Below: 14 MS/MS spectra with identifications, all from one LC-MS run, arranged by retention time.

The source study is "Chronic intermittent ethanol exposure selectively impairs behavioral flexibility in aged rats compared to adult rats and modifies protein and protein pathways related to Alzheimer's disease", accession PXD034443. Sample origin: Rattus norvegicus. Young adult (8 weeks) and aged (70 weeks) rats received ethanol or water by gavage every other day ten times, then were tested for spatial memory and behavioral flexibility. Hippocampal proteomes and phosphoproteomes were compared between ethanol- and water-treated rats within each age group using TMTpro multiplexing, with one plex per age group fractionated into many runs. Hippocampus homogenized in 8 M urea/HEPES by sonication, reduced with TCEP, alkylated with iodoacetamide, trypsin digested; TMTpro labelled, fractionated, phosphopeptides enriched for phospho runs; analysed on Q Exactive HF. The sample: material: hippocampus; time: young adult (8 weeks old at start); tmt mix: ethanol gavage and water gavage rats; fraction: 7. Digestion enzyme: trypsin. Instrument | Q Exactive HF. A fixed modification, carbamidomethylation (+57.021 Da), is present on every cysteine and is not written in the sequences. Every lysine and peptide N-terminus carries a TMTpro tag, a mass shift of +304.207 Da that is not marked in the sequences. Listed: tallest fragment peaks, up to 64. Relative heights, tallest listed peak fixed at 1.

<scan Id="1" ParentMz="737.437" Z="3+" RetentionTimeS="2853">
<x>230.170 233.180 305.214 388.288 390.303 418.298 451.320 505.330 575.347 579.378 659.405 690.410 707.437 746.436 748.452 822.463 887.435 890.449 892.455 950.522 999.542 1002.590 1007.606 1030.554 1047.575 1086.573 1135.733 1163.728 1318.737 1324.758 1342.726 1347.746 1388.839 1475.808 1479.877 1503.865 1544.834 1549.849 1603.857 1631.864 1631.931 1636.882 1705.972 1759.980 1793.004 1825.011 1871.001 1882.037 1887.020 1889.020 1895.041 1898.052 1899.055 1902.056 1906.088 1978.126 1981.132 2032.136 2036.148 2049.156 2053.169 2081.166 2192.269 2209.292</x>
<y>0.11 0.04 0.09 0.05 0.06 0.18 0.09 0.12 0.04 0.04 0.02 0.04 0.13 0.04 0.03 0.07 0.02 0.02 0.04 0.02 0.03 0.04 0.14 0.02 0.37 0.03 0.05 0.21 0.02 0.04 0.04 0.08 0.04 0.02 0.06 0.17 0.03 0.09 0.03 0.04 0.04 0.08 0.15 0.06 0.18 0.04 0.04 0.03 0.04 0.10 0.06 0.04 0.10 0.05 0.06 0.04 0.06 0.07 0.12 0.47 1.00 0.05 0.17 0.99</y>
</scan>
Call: ISPEKPQDQQK
Probability correct: 99%
Not ruled out: -
PTMs: only the fixed ones; Theoretical neutral mass: 2209.2888 Da; Explained intensity: 33%
Interpreted peaks: 1047.575 [y6], 1163.728 [b5], 1793.004 [y10], 418.298 [b1], 1503.865 [b8], 1705.972 [y9], 707.437 [y3], 505.330 [b2], 305.214 [whole tag], 451.320 [y1], 822.463 [y4], 390.303 [a1], 1479.877 [y7], 1759.980 [b10], 1135.733 [a5], 690.410 [y3-NH3], 579.378 [y2], 1388.839 [b7], 746.436 [int. SPEK], 1631.931 [b9], 999.542 [int. PEKPQD], 950.522 [y5], 659.405 [int. PEK], 1030.554 [y6-NH3]

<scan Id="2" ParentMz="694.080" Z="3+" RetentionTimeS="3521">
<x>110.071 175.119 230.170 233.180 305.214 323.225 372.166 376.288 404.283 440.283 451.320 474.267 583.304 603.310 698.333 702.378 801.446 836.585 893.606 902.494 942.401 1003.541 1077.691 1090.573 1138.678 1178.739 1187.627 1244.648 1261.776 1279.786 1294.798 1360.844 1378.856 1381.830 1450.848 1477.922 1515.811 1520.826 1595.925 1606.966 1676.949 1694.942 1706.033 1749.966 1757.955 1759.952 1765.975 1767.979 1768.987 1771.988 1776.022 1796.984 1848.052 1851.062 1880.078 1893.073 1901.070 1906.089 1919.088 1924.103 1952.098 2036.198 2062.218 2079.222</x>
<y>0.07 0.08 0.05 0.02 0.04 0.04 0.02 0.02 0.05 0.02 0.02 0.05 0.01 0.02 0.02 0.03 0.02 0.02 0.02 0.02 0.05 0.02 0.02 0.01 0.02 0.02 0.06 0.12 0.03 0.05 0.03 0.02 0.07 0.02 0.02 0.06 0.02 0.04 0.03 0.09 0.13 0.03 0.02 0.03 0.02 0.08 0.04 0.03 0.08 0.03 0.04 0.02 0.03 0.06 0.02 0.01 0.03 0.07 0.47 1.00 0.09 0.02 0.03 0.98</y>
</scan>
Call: VKGPSTTVVEVAER
Probability correct: 99%
Not ruled out: -
PTMs: only the fixed ones; Theoretical neutral mass: 2079.2185 Da; Explained intensity: 23%
Interpreted peaks: 1676.949 [y13], 1244.648 [y12], 1606.966 [b10], 175.119 [y1], 1378.856 [b8], 1187.627 [y11], 1477.922 [b9], 404.283 [b1], 1279.786 [b7], 474.267 [y4], 305.214 [whole tag], 702.378 [y6], 1261.776 [b7-H2O], 893.606 [b3], 836.585 [b2], 801.446 [y7], 902.494 [y8], 1003.541 [y9], 1360.844 [b8-H2O], 1706.033 [b11], 376.288 [a1], 1178.739 [b6], 603.310 [y5], 1077.691 [b5], 1090.573 [y10]

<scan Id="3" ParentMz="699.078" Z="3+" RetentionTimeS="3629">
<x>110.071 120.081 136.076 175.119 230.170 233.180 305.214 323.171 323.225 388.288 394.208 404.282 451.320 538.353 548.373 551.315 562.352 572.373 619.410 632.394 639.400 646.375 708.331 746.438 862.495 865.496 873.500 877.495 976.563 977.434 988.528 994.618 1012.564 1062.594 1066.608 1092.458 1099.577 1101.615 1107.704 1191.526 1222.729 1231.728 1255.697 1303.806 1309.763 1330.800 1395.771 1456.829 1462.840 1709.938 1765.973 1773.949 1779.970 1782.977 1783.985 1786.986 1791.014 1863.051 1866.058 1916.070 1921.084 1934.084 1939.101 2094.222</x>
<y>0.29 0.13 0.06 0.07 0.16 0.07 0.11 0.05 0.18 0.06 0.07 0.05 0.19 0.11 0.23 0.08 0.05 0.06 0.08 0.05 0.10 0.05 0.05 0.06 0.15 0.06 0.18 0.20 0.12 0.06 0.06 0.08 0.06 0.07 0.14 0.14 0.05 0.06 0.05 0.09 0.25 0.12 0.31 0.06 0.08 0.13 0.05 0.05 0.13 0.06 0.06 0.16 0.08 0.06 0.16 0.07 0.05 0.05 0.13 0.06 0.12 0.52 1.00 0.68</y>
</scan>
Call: QKELDSFTSK
Probability correct: 99%
Not ruled out: -
PTMs: only the fixed ones; Theoretical neutral mass: 2094.2143 Da; Explained intensity: 19%
Interpreted peaks: 1222.729 [b5], 451.320 [y1], 873.500 [y5], 120.081 [imm F], 305.214 [whole tag], 538.353 [y2], 639.400 [y3], 994.618 [b3], 551.315 [y7++], 1309.763 [b6], 1101.615 [y7], 988.528 [y6], 1456.829 [b7], 646.375 [b6-H2O++], 1107.704 [b4]

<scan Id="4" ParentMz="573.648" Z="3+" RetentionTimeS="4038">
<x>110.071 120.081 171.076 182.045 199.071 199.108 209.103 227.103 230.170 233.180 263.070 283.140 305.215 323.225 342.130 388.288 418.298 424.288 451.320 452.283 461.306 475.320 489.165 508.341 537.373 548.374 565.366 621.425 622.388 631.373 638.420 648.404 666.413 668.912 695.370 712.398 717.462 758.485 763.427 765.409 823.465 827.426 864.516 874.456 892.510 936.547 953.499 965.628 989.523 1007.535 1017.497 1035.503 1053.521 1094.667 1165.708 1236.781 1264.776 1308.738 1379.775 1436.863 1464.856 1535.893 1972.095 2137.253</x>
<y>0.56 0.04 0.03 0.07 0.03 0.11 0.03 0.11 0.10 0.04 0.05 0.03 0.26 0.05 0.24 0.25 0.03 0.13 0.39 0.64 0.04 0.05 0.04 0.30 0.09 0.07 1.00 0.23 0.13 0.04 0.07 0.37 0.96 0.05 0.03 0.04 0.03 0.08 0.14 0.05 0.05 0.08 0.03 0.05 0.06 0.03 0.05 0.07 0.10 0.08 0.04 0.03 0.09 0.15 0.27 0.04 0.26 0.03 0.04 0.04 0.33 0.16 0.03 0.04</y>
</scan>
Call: FITPEDM[Oxidation]NK
Probability correct: 99%
Not ruled out: -
PTMs: oxidation on M7; Theoretical neutral mass: 1717.9206 Da; Explained intensity: 57%
Interpreted peaks: 565.366 [b2], 666.413 [b3], 452.283 [b1], 451.320 [y1], 648.404 [b3-H2O], 305.215 [whole tag], 342.130 [int. PED], 763.427 [y4-CH4SO], 424.288 [a1], 199.108 [int. TP], 227.103 [int. PE], 989.523 [b6-H2O], 537.373 [a2], 1053.521 [y6], 827.426 [y4], 1007.535 [b6], 638.420 [a3], 892.510 [b5], 263.070 [int. DM[Oxidation]], 120.081 [imm F], 712.398 [y3], 489.165 [int. PEDM[Oxidation]], 864.516 [a5], 1035.503 [y6-H2O], 695.370 [y3-NH3]

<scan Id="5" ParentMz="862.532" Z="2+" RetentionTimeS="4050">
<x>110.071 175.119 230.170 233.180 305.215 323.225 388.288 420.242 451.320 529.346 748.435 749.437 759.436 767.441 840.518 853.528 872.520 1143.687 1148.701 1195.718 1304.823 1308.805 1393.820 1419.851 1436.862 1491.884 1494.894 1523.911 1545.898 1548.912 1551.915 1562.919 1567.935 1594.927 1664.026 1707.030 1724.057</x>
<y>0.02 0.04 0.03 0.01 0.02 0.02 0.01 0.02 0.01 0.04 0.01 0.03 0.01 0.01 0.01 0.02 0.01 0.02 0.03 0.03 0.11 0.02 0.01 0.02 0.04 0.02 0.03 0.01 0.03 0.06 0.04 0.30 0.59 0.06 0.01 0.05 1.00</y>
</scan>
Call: DKLTELQLR
Probability correct: 90%
Not ruled out: -
PTMs: only the fixed ones; Theoretical neutral mass: 1723.0489 Da; Explained intensity: 48%
Interpreted peaks: 1724.057 [parent], 1304.823 [y8], 1436.862 [b7], 175.119 [y1], 529.346 [y4], 1195.718 [b5], 305.215 [whole tag], 1308.805 [b6], 420.242 [b1], 853.528 [parent-H2O++], 872.520 [y7], 759.436 [y6]

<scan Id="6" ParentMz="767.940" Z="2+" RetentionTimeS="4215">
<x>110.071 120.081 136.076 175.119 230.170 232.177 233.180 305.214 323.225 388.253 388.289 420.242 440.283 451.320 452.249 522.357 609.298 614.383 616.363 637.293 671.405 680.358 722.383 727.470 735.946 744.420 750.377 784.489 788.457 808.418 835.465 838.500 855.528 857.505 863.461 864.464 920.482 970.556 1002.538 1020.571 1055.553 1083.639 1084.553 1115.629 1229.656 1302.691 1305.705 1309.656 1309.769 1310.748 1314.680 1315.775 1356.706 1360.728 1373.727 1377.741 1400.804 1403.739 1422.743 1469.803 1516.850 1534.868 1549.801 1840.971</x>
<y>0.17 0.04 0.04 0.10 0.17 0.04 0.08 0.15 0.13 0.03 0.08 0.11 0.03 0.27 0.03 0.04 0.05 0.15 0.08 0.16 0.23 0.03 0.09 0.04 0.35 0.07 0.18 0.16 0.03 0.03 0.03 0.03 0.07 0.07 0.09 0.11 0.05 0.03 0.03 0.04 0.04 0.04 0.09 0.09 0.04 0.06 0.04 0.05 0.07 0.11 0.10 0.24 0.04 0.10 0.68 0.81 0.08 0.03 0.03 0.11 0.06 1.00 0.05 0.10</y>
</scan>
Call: M[Oxidation]LDQLYK
Probability correct: 90%
Not ruled out: -
PTMs: oxidation on M1; Theoretical neutral mass: 1533.8722 Da; Explained intensity: 21%
Interpreted peaks: 735.946 [parent-CH4SO++], 451.320 [y1], 305.214 [whole tag], 614.383 [y2], 1084.553 [b6], 616.363 [b3-CH4SO], 857.505 [b5-CH4SO], 855.528 [y4], 744.420 [b4-CH4SO], 727.470 [y3], 136.076 [imm Y], 1020.571 [b6-CH4SO], 1083.639 [y6], 452.249 [b1], 808.418 [b4], 680.358 [b3], 838.500 [y4-NH3], 970.556 [y5]

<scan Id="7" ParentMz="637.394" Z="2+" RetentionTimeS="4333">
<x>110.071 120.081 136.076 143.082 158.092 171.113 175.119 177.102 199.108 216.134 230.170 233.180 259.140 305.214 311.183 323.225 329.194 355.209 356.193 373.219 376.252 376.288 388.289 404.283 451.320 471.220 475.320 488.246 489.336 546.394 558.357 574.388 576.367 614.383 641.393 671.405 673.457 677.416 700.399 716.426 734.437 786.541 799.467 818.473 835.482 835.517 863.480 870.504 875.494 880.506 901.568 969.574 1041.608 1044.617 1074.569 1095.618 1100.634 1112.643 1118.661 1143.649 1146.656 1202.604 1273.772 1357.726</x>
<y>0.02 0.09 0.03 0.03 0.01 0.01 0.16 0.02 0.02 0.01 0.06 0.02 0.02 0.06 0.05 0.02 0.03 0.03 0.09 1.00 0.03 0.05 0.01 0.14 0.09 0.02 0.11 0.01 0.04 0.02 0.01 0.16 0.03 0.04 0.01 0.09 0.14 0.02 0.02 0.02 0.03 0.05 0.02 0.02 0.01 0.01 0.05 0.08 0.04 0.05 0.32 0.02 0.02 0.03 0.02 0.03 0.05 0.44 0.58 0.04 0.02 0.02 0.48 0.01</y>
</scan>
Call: GLVVLSPER
Probability correct: 90%
Not ruled out: -
PTMs: only the fixed ones; Theoretical neutral mass: 1272.7726 Da; Explained intensity: 24%
Interpreted peaks: 1273.772 [parent], 175.119 [y1], 574.388 [b3], 673.457 [b4], 475.320 [b2], 305.214 [whole tag], 786.541 [b5], 799.467 [y7], 471.220 [y4-NH3], 700.399 [y6], 546.394 [a3], 158.092 [y1-NH3], 488.246 [y4]

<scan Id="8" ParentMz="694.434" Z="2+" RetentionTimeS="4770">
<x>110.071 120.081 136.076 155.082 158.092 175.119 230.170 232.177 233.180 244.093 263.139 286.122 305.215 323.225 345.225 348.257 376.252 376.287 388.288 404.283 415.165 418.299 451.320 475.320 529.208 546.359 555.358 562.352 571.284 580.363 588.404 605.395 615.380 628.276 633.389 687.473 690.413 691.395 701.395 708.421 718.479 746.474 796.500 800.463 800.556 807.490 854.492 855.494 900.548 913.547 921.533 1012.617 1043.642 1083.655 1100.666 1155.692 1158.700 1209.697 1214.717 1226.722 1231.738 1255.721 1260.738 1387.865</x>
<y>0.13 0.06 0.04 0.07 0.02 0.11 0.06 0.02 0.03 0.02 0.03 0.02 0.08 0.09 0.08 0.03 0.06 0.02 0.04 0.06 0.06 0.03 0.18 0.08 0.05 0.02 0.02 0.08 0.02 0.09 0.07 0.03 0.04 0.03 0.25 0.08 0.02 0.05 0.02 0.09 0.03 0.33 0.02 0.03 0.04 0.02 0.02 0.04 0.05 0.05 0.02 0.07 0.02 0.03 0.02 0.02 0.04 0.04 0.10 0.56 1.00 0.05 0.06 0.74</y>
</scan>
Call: AVIVLNEGIR
Probability correct: 90%
Not ruled out: -
PTMs: only the fixed ones; Theoretical neutral mass: 1386.8519 Da; Explained intensity: 28%
Interpreted peaks: 1387.865 [parent], 175.119 [y1], 687.473 [b4], 305.215 [whole tag], 345.225 [y3], 475.320 [b2], 588.404 [b3], 1012.617 [y9], 376.252 [b1], 913.547 [y8], 800.556 [b5], 800.463 [y7], 348.257 [a1], 701.395 [y6], 1043.642 [b7], 158.092 [y1-NH3], 1100.666 [b8], 571.284 [y5-NH3]

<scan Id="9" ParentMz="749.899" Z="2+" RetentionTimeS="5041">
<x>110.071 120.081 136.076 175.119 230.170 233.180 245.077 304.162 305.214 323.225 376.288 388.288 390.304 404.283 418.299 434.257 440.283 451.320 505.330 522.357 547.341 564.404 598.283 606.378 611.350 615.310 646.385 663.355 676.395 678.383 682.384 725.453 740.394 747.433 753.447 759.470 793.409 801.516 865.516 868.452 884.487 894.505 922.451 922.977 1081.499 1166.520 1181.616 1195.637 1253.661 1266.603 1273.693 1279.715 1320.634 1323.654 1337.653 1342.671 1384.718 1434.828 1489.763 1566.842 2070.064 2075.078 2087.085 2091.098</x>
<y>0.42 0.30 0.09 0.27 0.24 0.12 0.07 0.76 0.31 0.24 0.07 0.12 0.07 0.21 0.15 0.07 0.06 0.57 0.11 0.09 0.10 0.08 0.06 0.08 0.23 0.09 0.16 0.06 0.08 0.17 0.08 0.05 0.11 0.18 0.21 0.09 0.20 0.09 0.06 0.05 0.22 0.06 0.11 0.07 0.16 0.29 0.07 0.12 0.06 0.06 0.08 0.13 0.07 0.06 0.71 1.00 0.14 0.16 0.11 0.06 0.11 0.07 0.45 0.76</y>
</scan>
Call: LSTFMPVDER
Probability correct: 99%
Not ruled out: -
PTMs: only the fixed ones; Theoretical neutral mass: 1497.7822 Da; Explained intensity: 25%
Interpreted peaks: 304.162 [y2], 305.214 [whole tag], 120.081 [imm F], 175.119 [y1], 884.487 [b5], 753.447 [b4], 1081.499 [y9], 418.299 [b1], 1195.637 [b8], 505.330 [b2], 615.310 [y5], 606.378 [b3], 390.304 [a1], 598.283 [y5-NH3], 725.453 [a4]

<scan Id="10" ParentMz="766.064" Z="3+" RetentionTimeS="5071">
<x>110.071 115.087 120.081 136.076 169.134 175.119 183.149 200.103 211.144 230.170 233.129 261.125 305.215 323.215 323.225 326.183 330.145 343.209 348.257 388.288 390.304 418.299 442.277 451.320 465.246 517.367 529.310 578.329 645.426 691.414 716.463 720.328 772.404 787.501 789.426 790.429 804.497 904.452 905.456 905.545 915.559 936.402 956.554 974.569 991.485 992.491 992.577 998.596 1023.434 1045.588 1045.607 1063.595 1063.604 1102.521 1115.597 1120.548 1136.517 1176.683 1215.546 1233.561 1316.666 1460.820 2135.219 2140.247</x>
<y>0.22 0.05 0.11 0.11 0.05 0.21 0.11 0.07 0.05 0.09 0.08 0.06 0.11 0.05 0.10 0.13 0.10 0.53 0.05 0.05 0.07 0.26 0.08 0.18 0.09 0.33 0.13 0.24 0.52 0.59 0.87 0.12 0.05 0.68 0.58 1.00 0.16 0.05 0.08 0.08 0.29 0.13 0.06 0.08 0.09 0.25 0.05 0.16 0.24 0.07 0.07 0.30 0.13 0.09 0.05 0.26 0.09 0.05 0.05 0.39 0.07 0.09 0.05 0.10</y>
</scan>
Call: CLLLTSAPLSSEGNGTESR
Probability correct: 99%
Not ruled out: -
PTMs: only the fixed ones; Theoretical neutral mass: 2295.1701 Da; Explained intensity: 23%
Interpreted peaks: 691.414 [b3], 1233.561 [y12], 578.329 [b2], 1023.434 [y10], 175.119 [y1], 804.497 [b4], 936.402 [y9], 720.328 [y7], 305.215 [whole tag], 465.246 [b1], 1136.517 [y11], 974.569 [b6-H2O], 905.545 [b5], 1045.607 [b7-H2O], 992.577 [b6]
Further peaks fit a co-eluting peptide: LVQAAQM[Oxidation]LQSDPYSVPAR, 3+, precursor 765.41. Ions: 343.209 [y3], 442.277 [y4], 517.367 [b2], 529.310 [y5], 645.426 [b3], 716.463 [b4], 787.501 [b5], 789.426 [y7], 904.452 [y8], 915.559 [b6], 991.485 [y9]

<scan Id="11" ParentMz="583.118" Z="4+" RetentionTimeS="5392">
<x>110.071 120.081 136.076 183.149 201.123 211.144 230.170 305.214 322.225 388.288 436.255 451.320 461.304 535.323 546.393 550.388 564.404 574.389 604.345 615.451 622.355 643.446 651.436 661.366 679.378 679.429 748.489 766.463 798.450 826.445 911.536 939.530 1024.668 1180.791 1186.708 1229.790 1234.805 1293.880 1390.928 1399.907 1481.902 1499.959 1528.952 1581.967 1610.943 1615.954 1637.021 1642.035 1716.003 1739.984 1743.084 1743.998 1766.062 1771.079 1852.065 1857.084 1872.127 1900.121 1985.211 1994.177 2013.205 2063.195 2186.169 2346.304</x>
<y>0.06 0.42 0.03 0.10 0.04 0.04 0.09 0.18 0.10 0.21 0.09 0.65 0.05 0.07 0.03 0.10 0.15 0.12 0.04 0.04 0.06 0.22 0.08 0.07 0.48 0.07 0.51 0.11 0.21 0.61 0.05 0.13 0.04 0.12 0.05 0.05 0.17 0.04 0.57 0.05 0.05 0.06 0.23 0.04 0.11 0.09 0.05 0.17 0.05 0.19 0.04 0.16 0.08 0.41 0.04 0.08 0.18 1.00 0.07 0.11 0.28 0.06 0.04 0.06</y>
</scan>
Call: MVSGFIPLKPTVK
Probability correct: 99%
Not ruled out: -
PTMs: only the fixed ones; Theoretical neutral mass: 2328.4425 Da; Explained intensity: 50%
Interpreted peaks: 451.320 [y1], 826.445 [b5], 1390.928 [y7], 748.489 [y4], 679.378 [b4], 120.081 [imm F], 643.446 [int. PLK], 798.450 [a5], 305.214 [whole tag], 939.530 [b6], 1180.791 [y5], 183.149 [int. IP-CO], 550.388 [y2], 436.255 [b1], 651.436 [y3], 535.323 [b2], 661.366 [b4-H2O], 622.355 [b3], 911.536 [a6], 211.144 [int. IP], 1581.967 [b9], 1293.880 [y6], 604.345 [b3-H2O], 201.123 [int. TV], 546.393 [int. LK]

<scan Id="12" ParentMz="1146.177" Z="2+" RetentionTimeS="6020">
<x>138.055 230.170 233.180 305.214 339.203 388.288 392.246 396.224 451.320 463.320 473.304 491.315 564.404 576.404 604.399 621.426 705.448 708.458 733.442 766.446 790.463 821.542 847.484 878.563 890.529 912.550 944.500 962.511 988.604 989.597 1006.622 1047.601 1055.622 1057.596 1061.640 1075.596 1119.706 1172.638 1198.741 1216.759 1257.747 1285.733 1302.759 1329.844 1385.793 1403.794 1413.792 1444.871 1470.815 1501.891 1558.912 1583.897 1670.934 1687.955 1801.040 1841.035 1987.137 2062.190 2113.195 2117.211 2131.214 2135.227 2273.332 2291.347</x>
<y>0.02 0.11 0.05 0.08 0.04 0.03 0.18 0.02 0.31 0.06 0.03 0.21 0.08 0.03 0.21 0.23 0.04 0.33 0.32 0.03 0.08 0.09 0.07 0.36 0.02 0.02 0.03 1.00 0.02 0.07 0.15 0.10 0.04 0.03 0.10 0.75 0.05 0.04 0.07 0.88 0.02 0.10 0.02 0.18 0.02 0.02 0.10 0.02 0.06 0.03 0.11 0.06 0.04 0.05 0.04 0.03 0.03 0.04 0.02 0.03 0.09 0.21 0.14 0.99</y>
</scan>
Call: SVLEGGDIPLQGLSGLK
Probability correct: 99%
Not ruled out: -
PTMs: only the fixed ones; Theoretical neutral mass: 2290.3393 Da; Explained intensity: 88%
Interpreted peaks: 962.511 [b7], 2291.347 [parent], 1216.759 [y9], 1075.596 [b8], 878.563 [y6], 708.458 [y4], 733.442 [b4], 451.320 [y1], 621.426 [y3], 604.399 [b3], 491.315 [b2], 392.246 [b1], 1329.844 [y10], 1006.622 [y7], 1558.912 [y13], 1285.733 [b10], 1413.792 [b11], 1047.601 [a8], 821.542 [y5], 790.463 [b5], 305.214 [whole tag], 564.404 [y2], 1198.741 [y9-H2O], 989.597 [y7-NH3], 847.484 [b6], 1470.815 [b12], 1583.897 [b13], 463.320 [a2], 1119.706 [y8], 1687.955 [y14], 1670.934 [b14], 705.448 [a4], 339.203 [int. PLQ], 1801.040 [y15], 1172.638 [b9], 1841.035 [b16], 944.500 [b7-H2O], 1501.891 [y12], 473.304 [b2-H2O], 576.404 [a3], 1444.871 [y11], 396.224 [int. PLQG], 988.604 [y7-H2O], 1385.793 [a11]

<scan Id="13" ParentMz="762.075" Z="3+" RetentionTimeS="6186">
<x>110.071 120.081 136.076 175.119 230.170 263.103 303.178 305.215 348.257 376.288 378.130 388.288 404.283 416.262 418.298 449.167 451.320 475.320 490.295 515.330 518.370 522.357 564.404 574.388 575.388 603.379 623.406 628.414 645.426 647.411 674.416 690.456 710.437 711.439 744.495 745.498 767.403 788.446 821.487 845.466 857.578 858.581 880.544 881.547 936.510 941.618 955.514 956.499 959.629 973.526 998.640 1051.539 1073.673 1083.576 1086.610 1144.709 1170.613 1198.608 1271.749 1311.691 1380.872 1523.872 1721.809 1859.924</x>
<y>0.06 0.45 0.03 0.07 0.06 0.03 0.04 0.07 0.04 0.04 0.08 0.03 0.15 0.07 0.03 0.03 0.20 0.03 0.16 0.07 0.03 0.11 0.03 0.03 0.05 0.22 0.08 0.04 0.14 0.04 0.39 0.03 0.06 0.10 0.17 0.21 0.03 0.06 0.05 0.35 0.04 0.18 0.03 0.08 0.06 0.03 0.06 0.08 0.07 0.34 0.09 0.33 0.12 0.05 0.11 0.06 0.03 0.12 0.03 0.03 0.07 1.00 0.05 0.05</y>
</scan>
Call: GQIAFDDFIQGCIVLQR
Probability correct: 99%
Not ruled out: -
PTMs: only the fixed ones; Theoretical neutral mass: 2283.2006 Da; Explained intensity: 47%
Interpreted peaks: 120.081 [imm F], 674.416 [b4], 845.466 [y7], 973.526 [y8], 1051.539 [b7], 603.379 [b3], 490.295 [b2], 1198.608 [b8], 1086.610 [y9], 378.130 [int. FDD], 956.499 [y8-NH3], 175.119 [y1], 416.262 [y3], 305.215 [whole tag], 515.330 [y4], 936.510 [b6], 788.446 [y6], 575.388 [a3], 821.487 [b5], 628.414 [y5], 303.178 [y2], 1311.691 [b9], 263.103 [int. FD], 1170.613 [a8], 449.167 [int. AFDD]
Further peaks fit a co-eluting peptide: GLVAVITGGASGLGLSTAK, 3+, precursor 760.80. Ions: 451.320 [y1], 475.320 [b2], 522.357 [y2], 574.388 [b3], 623.406 [y3], 645.426 [b4], 710.437 [y4], 744.495 [b5], 857.578 [b6], 880.544 [y6]

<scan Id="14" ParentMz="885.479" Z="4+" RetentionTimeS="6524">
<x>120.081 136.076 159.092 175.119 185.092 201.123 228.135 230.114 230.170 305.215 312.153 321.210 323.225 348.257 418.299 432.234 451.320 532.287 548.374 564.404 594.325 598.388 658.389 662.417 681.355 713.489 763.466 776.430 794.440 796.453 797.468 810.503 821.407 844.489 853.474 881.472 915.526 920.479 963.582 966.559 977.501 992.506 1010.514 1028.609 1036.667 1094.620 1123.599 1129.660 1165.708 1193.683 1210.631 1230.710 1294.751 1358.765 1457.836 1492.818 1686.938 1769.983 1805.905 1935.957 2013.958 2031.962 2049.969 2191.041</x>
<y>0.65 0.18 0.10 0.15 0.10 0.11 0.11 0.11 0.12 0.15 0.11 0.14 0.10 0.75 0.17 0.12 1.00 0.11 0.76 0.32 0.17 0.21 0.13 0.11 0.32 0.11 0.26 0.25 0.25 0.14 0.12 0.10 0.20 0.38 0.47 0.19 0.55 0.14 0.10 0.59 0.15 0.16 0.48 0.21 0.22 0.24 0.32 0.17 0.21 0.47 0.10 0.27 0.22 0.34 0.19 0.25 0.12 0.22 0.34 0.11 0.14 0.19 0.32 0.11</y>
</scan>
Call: M[Oxidation]AASLSELSGSVAQTVTQVQTTLASVQELLR
Probability correct: 99%
Not ruled out: -
PTMs: oxidation on M1; Theoretical neutral mass: 3537.8885 Da; Explained intensity: 35%
Interpreted peaks: 915.526 [y8], 1010.514 [b7], 853.474 [a6], 844.489 [y7], 1358.765 [y12], 681.355 [b4], 1123.599 [b8], 1230.710 [y11], 794.440 [b5], 776.430 [b5-H2O], 1028.609 [y9], 881.472 [b6], 1457.836 [y13], 1129.660 [y10], 594.325 [b3], 992.506 [b7-H2O], 175.119 [y1], 305.215 [whole tag], 658.389 [y5], 1686.938 [y15], 230.114 [int. AAS], 1210.631 [b9]